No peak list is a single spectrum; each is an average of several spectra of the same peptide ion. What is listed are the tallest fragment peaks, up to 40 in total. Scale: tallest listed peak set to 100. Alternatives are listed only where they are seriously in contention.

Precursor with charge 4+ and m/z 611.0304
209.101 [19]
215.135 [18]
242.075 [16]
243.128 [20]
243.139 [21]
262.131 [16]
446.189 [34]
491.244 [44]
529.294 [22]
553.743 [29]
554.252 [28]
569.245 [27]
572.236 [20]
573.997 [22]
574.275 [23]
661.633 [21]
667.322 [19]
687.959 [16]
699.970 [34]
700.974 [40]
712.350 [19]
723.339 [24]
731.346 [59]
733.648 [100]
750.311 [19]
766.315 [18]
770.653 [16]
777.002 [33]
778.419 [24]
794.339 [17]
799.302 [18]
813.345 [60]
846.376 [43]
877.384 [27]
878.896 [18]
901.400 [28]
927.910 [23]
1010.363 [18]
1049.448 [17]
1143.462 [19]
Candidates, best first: {"IETN[Deamidated]GATKPDNGVC[Carbamidomethyl]HDDSSAPVR": 0.98}
PTMs: deamidation on N4 and carbamidomethylation on C14
Formula: C98H157N31O40S
Explained intensity: 47%
Stretches of unproven order: I1-E2, G5-A6, P9-V13, C14-H15, D17-S18, S19-R23
Interpreted peaks:
- 529.294: y5
- 731.346: y7
- 846.376: y8
- 1143.462: y10
- 572.236: y10^2
- 813.345: y15^2
- 877.384: y16^2
- 927.910: y17^2
- 661.633: y19^3
- 1049.448: y20^2
- 699.970: y20^3
- 733.648: y21^3
- 243.128: b2
- 569.245: b6-18
- 215.135: a2

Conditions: This one is from Zea mays. Precursor fragmentation: CID.